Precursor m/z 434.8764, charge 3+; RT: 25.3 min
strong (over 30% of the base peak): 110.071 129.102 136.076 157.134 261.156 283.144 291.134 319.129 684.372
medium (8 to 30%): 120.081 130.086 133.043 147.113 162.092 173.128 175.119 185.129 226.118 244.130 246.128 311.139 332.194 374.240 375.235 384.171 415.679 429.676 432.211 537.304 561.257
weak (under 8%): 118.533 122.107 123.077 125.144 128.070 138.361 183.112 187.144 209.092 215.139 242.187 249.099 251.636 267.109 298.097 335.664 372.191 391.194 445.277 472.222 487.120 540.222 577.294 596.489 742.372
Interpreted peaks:
| m/z | ion |
|---|---|
| 110.071 | immonium H |
| 129.102 | y1-H2O |
| 130.086 | y1-NH3 |
| 133.043 | immonium C(cam) |
| 136.076 | immonium Y |
| 147.113 | y1 |
| 162.092 | a1 |
| 244.130 | y2-NH3 |
| 261.156 | y2 |
| 291.134 | a2 |
| 319.129 | b2 |
| 332.194 | y3 |
| 429.676 | b6++ |
| 432.211 | b3 |
| 445.277 | y4 |
| 540.222 | IEHC[Carbamidomethyl] internal |
| 561.257 | b4 |
| 742.372 | y6 |
ID: [Delta:H(2)C(2)]-YEIEHC[Carbamidomethyl]LANK - fairly high
Intensity explained: 50% | Protein match: Alpha-2-macroglobulin (A2M, Q7SIH1) | Protein positions: 558-567 | Organism: Bos taurus | Observed mass: 1301.607 Da

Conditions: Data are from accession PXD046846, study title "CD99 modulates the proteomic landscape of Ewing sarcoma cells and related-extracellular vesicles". organism=Homo sapiens. Conditions of this sample: strain: TC-71; material: extracellular vesicles from cell culture medium; health: Ewing sarcoma; medium: IMDM with 10% vesicle-depleted fetal bovine serum; time: 24 h conditioning; extract: RIPA lysate, tryptic digest. Digestion: trypsin. Measurements were performed with Q Exactive as the instrument.